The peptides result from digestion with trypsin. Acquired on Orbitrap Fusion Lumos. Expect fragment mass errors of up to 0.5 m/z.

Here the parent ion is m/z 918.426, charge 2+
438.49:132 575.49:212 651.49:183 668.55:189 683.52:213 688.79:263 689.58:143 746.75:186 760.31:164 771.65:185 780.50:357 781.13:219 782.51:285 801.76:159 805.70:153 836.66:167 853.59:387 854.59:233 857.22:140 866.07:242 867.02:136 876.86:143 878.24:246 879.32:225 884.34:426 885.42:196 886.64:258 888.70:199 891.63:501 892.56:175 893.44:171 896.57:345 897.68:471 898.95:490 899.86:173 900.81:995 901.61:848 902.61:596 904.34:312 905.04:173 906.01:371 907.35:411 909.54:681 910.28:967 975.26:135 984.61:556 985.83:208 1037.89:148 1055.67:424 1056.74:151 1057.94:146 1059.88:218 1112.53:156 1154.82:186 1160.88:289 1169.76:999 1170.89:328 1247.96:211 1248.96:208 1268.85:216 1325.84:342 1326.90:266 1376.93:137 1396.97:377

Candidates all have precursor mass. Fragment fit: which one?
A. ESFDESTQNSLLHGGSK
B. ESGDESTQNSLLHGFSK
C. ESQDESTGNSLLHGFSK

Result: C, ESQDESTGNSLLHGFSK. Counting the matched b and y ions gives 2 for A, 6 for B and 11 for C.

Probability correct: 99%
Identified fragments: y5 575.49 | b7-17 760.31 | y8 888.70 | parent-18^2 909.54 | parent-17^2 910.28